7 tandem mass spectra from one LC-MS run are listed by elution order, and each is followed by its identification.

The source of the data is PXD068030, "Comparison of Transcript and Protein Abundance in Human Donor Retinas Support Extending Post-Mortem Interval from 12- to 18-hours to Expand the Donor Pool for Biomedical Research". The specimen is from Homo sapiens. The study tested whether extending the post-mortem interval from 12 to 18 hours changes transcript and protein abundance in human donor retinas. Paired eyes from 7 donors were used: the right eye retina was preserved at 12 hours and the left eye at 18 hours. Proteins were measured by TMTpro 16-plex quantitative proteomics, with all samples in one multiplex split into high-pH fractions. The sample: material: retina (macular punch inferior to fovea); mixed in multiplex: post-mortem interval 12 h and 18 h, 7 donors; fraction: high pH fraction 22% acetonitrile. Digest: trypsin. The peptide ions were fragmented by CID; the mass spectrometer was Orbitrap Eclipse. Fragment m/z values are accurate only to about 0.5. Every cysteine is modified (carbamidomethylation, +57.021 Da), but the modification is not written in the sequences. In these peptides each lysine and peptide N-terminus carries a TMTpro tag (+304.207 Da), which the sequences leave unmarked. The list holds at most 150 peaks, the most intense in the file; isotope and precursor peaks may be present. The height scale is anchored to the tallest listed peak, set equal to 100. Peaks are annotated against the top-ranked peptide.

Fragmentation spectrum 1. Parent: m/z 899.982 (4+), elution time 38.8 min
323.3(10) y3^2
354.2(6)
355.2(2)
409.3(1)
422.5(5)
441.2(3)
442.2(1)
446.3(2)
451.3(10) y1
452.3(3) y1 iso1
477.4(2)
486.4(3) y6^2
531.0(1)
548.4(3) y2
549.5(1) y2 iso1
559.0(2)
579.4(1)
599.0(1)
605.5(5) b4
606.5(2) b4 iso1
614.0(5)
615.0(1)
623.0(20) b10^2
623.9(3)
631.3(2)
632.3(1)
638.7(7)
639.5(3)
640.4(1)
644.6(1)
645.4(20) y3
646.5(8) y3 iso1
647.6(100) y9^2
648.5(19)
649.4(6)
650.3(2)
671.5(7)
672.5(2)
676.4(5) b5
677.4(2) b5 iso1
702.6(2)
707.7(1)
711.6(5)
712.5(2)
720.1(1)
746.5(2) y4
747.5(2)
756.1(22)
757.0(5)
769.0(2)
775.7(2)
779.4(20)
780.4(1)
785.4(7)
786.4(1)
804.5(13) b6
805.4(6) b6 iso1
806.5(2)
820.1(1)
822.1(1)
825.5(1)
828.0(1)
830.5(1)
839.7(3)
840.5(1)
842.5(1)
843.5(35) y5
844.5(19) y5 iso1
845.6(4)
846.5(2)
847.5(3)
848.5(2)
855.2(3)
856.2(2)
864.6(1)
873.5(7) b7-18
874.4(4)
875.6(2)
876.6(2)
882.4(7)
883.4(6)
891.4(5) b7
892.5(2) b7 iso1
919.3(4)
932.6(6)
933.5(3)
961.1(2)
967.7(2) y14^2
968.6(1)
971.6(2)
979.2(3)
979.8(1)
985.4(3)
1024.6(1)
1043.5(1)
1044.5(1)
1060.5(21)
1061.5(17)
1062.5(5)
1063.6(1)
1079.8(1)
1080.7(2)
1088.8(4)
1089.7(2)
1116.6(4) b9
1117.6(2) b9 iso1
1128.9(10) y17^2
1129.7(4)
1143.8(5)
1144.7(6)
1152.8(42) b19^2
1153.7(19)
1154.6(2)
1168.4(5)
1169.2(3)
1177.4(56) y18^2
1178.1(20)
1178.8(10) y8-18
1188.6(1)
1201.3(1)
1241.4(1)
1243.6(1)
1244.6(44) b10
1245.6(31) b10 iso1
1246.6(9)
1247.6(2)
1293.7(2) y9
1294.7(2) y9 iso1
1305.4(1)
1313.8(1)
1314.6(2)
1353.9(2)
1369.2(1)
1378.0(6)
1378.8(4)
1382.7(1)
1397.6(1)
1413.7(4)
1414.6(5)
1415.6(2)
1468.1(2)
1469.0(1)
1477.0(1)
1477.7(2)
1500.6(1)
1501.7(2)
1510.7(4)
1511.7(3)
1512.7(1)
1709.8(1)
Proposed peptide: GSGVAQSPQQPPPQQQQQQPPQQPTPPK, near certain

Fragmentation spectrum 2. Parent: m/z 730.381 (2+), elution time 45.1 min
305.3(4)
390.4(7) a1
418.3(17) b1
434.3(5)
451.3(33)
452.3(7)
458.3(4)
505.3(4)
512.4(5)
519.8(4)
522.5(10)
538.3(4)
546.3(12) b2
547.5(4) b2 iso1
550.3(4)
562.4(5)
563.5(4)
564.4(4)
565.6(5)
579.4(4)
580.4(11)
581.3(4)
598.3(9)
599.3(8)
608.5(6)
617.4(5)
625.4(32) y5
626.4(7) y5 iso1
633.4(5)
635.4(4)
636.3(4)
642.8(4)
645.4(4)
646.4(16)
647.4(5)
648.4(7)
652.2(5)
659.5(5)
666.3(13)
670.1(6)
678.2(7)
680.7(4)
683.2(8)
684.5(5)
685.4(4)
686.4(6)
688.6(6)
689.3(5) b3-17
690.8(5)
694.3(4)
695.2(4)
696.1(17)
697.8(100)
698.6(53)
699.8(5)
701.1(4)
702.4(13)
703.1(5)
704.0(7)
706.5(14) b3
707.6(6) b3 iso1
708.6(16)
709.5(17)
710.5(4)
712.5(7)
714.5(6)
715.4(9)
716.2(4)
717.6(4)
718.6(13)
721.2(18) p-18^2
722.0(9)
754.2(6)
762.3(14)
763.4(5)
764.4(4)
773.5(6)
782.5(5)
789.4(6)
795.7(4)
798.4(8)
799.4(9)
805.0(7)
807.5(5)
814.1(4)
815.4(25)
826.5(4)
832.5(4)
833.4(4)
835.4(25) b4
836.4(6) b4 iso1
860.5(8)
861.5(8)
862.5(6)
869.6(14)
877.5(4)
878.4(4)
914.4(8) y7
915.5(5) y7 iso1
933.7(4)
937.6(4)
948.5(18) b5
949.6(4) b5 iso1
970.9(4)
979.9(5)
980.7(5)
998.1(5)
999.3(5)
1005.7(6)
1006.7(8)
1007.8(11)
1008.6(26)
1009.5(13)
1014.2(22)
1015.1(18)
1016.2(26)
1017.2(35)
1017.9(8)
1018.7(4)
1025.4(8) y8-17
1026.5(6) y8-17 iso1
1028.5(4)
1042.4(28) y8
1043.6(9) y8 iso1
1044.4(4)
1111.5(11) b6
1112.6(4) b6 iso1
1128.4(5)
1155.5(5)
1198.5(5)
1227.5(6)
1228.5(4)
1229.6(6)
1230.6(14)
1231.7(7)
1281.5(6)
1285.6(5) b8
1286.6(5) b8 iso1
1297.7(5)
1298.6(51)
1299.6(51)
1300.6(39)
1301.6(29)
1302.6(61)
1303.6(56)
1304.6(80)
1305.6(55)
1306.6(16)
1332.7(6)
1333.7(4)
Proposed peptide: LQCELYSSR, very likely

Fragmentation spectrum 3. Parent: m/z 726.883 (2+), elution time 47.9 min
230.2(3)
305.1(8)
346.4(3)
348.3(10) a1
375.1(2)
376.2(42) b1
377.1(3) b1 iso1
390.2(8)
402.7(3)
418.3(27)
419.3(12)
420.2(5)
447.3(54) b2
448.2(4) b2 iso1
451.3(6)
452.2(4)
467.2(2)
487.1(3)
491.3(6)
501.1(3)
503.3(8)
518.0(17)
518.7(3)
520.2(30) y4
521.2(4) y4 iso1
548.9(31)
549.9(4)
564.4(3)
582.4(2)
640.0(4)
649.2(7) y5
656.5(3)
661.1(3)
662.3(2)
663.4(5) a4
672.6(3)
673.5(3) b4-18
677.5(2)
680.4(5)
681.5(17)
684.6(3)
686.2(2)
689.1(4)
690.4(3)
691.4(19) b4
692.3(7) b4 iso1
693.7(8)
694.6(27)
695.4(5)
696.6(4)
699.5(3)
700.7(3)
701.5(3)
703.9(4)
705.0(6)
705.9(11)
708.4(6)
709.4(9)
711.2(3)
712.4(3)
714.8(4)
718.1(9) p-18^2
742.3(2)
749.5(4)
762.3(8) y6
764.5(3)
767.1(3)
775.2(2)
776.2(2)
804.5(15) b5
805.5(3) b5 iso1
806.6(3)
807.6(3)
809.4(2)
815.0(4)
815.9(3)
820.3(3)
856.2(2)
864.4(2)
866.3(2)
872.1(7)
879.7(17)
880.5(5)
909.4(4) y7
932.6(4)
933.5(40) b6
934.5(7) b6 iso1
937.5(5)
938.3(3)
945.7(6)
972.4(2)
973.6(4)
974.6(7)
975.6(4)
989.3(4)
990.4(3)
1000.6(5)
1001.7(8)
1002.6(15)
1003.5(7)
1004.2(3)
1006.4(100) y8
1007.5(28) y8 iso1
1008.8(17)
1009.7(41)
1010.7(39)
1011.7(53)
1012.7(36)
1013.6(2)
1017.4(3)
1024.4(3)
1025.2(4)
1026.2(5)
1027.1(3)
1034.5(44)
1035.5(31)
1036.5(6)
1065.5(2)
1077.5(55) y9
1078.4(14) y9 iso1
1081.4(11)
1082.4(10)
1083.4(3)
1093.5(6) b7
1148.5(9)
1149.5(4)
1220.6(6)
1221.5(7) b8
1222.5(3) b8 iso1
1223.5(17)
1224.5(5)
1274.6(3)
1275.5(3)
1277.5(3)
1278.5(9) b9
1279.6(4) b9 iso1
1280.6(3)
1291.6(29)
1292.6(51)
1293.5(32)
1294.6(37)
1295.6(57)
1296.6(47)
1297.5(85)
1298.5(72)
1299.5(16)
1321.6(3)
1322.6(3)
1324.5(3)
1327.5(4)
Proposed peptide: AAPFLECQGR, near certain

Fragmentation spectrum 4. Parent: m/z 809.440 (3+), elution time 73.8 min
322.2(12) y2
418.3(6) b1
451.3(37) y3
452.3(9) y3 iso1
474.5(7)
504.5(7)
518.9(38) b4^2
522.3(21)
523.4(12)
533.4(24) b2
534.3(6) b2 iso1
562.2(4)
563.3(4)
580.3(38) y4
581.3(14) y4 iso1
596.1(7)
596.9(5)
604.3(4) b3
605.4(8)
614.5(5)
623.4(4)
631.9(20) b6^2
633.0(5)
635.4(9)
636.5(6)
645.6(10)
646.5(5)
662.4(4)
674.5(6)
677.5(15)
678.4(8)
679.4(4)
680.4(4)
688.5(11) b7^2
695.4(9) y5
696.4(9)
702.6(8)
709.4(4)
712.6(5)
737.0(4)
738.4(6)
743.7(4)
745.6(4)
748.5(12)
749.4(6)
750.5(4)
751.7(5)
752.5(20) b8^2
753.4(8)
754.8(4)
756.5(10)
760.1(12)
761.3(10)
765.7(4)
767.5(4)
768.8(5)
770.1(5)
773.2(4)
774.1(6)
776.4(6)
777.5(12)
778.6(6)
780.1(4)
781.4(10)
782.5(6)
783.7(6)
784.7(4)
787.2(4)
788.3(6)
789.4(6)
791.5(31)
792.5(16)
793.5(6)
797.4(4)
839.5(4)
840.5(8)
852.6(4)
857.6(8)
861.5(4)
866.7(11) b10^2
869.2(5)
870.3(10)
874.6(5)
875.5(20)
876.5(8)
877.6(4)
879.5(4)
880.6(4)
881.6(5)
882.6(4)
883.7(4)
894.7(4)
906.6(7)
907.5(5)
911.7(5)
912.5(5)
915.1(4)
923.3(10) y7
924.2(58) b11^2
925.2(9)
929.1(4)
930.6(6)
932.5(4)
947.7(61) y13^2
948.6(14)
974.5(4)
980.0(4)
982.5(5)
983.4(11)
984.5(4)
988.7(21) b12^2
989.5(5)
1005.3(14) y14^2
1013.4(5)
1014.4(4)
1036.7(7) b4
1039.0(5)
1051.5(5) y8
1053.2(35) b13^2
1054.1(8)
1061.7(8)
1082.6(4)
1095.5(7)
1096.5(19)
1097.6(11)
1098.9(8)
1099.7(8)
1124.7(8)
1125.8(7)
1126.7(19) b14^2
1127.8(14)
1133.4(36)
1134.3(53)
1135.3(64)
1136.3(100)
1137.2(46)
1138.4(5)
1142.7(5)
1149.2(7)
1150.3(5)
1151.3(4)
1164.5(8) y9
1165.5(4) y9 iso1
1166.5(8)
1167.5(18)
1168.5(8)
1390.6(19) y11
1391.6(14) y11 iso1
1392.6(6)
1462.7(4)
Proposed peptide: LDAKPELQDLDEEFR, near certain

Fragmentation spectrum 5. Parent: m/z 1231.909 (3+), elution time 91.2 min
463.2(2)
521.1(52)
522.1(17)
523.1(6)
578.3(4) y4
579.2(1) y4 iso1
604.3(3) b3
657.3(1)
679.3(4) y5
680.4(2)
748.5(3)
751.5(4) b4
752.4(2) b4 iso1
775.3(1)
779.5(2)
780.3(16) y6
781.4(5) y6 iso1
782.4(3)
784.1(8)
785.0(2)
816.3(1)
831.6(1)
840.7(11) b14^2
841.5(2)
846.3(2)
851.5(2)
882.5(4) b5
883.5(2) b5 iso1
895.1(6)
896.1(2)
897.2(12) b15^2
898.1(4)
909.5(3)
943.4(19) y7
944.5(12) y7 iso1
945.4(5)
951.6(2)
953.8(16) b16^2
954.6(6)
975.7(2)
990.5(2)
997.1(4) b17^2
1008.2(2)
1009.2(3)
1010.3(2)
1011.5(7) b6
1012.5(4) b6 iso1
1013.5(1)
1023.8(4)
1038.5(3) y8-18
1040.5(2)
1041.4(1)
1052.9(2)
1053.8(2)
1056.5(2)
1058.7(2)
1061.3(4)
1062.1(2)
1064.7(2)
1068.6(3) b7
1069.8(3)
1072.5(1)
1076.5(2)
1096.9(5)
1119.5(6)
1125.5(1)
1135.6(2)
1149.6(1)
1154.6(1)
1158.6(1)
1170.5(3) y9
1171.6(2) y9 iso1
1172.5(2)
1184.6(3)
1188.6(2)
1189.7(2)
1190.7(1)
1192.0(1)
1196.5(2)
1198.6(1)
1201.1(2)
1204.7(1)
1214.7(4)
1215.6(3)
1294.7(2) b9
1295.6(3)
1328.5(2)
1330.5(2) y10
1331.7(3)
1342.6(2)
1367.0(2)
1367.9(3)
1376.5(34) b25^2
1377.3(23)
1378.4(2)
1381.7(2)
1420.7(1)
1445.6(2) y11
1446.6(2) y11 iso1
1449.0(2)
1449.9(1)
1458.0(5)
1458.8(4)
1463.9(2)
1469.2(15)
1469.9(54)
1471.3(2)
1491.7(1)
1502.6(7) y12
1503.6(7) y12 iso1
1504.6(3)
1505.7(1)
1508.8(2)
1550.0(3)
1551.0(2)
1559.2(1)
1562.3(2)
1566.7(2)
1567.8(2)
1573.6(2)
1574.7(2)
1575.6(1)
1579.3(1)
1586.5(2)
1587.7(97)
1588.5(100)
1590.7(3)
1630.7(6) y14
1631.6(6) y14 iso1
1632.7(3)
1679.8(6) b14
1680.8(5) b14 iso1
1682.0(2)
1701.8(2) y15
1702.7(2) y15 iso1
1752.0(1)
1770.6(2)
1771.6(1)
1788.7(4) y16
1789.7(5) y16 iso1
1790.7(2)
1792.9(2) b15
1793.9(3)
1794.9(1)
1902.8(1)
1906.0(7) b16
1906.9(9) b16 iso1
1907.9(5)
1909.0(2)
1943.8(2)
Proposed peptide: DLAFMEGPESGGAILISAGAGDCNIYTTDCQR, very likely

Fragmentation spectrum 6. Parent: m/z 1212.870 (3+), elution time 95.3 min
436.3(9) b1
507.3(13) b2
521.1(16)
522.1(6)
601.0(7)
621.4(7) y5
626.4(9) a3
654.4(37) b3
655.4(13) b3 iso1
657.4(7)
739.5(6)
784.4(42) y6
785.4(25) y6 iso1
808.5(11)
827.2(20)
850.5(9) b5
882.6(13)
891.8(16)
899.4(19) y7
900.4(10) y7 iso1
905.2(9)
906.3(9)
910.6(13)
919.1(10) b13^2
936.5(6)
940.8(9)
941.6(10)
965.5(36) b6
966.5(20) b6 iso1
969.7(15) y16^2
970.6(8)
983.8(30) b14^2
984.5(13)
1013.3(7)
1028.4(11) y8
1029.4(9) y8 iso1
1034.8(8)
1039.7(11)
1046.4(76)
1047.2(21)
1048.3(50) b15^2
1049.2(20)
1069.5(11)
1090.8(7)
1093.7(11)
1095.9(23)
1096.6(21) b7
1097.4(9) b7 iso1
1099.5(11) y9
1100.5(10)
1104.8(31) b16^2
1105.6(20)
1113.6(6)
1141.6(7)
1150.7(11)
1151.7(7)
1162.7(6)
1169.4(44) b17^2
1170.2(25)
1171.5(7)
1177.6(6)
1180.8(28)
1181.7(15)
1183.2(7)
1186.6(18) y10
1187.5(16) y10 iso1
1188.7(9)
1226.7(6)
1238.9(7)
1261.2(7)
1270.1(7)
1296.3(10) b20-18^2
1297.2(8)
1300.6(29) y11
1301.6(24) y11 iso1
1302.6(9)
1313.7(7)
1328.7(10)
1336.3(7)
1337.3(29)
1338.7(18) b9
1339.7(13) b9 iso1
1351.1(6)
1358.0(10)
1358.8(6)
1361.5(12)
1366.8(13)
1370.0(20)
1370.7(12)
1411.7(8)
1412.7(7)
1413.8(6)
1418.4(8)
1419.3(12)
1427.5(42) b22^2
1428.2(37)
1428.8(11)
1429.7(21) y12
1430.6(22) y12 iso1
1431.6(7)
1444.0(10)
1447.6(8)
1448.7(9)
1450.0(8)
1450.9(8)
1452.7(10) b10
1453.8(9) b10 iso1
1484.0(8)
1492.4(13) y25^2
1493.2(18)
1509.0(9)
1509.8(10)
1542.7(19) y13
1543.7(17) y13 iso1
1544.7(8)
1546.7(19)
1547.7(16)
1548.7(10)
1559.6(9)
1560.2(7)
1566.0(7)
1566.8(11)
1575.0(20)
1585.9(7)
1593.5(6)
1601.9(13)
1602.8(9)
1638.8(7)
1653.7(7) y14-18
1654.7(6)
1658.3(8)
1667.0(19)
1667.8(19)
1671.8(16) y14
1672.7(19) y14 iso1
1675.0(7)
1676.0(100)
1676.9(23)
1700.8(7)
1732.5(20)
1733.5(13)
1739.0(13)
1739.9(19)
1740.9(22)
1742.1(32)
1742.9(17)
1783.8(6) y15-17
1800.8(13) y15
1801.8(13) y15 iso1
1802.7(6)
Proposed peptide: MAFPVDMLENCSHEELENSAEDYMSDLR, near certain

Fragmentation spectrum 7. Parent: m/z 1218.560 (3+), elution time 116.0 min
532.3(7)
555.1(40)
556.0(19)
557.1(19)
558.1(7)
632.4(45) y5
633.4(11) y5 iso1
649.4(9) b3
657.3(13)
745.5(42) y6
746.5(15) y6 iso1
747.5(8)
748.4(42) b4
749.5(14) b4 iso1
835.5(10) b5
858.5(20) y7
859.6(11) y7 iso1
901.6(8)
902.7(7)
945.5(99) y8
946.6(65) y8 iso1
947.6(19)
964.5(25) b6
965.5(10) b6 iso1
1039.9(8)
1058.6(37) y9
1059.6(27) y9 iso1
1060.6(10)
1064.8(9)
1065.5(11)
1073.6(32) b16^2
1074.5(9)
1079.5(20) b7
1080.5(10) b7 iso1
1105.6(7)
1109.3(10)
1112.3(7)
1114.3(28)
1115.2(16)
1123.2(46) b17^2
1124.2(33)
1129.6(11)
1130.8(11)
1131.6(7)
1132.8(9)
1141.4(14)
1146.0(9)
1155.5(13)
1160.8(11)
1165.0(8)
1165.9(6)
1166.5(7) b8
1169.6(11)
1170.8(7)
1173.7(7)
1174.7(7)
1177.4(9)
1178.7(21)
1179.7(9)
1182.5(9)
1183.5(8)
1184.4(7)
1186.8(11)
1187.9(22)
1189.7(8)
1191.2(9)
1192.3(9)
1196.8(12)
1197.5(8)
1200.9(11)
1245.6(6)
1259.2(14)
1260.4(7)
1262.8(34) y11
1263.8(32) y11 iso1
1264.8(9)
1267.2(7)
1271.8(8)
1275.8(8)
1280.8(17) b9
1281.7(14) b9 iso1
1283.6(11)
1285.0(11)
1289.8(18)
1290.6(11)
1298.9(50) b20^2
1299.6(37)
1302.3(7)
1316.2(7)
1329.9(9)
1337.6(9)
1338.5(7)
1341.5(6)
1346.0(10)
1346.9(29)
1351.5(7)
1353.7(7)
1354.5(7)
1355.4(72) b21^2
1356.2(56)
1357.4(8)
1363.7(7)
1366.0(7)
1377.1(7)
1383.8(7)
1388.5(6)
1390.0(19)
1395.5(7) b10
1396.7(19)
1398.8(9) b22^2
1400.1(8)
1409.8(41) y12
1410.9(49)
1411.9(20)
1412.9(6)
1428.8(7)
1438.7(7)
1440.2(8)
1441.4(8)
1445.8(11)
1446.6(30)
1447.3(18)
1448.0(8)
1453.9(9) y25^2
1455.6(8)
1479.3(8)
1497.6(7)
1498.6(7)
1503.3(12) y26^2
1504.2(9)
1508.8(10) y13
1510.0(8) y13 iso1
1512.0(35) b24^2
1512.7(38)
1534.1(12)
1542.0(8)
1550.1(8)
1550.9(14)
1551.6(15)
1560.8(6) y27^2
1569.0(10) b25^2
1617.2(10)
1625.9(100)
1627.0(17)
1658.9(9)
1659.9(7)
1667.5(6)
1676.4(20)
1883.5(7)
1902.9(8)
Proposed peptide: QTDVSEDSNDDM[Oxidation]DEDEVFGFISLLNLTER, near certain